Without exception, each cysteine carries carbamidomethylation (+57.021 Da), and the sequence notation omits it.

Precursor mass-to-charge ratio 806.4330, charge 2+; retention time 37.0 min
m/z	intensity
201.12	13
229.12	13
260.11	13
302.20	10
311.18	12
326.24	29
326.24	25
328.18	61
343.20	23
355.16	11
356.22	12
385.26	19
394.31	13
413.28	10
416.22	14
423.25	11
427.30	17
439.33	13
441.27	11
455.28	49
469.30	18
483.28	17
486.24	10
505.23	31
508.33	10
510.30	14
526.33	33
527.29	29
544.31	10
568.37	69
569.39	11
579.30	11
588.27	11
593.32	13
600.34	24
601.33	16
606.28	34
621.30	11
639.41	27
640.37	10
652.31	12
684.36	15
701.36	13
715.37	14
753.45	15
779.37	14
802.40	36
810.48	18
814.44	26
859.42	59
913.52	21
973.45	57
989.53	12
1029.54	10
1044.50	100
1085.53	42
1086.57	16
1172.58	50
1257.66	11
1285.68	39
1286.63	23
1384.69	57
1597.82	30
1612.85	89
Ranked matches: {"LIVELANGPVTGDADK": "99%"}
Calculated mass: 1610.8516 Da | Error: -0.1 ppm | Backbone bonds with an ion: 8 of 15 | From protein: Glutamate dehydrogenase (BruAb1_0222, Q57FF3) | Location: 312-327 | Protein's organism: Brucella abortus | Precursor neutral mass: 1610.851 Da | Residues whose order the peaks leave open: L1-V3, P9-V10, G12-K16
Ions assigned:
b3+: 326.24
b4+: 455.28
y5+: 505.23
b5+: 568.37
y12++: 579.30
y6-H2O+: 588.27
y6+: 606.28
b6+: 639.41
b7+: 753.45
y8+: 802.40
b8+: 810.48
y9+: 859.42
y10+: 973.45
y11+: 1044.50
y13+: 1286.63

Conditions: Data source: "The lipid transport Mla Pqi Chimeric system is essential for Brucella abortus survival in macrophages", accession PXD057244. Organism(s): Brucella abortus. Sample conditions: material: cell lysate; extract: Strep-tag affinity pull-down of MpcA (MagStrep XT beads). The enzyme used for digestion was trypsin. Instrument for these spectra: timsTOF Pro.